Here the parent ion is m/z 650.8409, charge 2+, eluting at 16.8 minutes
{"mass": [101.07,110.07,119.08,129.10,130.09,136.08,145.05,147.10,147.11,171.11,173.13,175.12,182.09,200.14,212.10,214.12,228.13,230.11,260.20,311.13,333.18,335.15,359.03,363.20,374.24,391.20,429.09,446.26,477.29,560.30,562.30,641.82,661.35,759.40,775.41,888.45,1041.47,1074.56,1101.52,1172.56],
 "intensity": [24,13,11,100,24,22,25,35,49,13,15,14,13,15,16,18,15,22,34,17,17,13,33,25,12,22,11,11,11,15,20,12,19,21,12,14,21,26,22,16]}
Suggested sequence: KAGPGDNVGMNIK [99%]
Elemental formula: C54H93N17O18S
Monoisotopic mass: 1299.6605 Da
Precursor error: +5.2 ppm
Intensity explained: 41%
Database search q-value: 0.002
Neutral mass: 1299.667 Da
Termini: one end was not made by the enzyme
Residues whose order the peaks leave open: G3-D6, N7-V8, G9-M10
Assignments: y1-H2O 129.10, y1-NH3 130.09, y1 147.11, b2 200.14, int(GPG) 212.10, y2 260.20, y3 374.24, y5 562.30, precursor-H2O 2+ 641.82, y7 775.41, b11 1041.47, y11 1101.52, y12 1172.56

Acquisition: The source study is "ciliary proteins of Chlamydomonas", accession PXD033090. The sample was prepared from Chlamydomonas reinhardtii. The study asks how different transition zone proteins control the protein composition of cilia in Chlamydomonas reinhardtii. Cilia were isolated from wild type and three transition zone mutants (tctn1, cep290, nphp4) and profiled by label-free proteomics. Recorded for this sample: strain: 21gr (CC-1690, mt+); genotype: wild type; material: cilia. Digest: trypsin. The fragmentation method was HCD, and the measurements were made on Q Exactive HF.